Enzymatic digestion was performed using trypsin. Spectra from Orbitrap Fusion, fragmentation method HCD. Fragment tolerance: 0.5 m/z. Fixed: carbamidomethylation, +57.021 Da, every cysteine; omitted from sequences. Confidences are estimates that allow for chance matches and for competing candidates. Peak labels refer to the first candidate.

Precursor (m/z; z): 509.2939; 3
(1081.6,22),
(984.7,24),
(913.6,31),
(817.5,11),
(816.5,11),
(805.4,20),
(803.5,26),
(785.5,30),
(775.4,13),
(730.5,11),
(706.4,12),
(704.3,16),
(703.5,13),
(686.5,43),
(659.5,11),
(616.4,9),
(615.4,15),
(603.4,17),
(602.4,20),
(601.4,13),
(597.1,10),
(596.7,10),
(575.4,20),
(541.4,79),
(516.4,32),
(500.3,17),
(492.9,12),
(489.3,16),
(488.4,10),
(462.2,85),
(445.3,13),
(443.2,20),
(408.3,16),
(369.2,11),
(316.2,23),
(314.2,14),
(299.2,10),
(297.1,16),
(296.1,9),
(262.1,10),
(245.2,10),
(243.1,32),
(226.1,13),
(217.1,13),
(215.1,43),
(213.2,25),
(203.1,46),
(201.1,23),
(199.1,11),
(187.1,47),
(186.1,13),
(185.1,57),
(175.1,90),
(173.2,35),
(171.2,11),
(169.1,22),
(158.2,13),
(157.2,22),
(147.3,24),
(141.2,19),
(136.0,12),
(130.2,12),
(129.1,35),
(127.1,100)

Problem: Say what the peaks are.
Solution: 147.3 = y1, 445.3 = y4, 516.4 = y5, 615.4 = y6, 686.5 = y7, 785.5 = y8, 913.6 = y10, 984.7 = y11, 492.9 = y11^2, 203.1 = b2, 316.2 = b3, 129.1 = y1-H2O, 185.1 = b2-H2O, 175.1 = a2, 541.4 = y12^2 or b12^2, 1081.6 = b12 or y12

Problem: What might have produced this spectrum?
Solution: AMLEPAGAVAVAGLKK
Match probability: 0.99

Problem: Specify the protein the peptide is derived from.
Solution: Threonine dehydratase (AB1Y20_008456, A0AB34IQD1), residues 349 to 364.